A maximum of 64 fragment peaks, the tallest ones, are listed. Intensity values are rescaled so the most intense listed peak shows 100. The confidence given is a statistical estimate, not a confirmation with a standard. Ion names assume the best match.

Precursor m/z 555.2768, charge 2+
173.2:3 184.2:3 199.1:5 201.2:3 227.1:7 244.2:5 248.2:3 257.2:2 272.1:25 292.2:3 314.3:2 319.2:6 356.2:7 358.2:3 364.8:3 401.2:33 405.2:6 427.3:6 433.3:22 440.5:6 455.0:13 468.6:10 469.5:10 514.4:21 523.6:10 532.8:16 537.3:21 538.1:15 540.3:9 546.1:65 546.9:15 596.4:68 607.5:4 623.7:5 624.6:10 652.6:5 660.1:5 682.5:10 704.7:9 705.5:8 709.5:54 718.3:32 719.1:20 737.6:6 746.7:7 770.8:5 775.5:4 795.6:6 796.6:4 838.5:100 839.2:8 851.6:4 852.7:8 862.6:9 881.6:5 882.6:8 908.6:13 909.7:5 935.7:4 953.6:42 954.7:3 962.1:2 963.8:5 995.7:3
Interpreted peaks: y2 +TK at 248.2, y3 +A at 319.2, y4 +N at 433.3, y5 +Y at 596.4, y6 +L at 709.5, y7 +E at 838.5, y8 +D at 953.6, b2 +[+57.0215]-VD at 272.1, b3 +E at 401.2, b4 +L at 514.4, a2 at 244.2, parent-H2O++ at 546.1, y8 iso1 at 954.7
Candidate peptides: {"[+57.0215]-VDELYNATK": "85%"}
Mods: carbamidomethylation on the N-terminus | Formula: C48H76N12O18 | Calculated monoisotopic mass: 1108.5401 Da | Precursor error: -0.9 ppm | From protein: Superoxide dismutase [Mn/Fe] 1 (sodA, P0A0J1) | Organism: Staphylococcus aureus | Precursor neutral mass: 1108.539 Da

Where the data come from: Derived from Staphylococcus aureus subsp. aureus str. Newman. The sample: strain: Newman; material: cells; medium: chemically defined medium without methionine; treatment: methionine addition after methionine deprivation; dose: 10 mM methionine. The enzyme used for digestion was trypsin. Fragment tolerance: 0.5 m/z.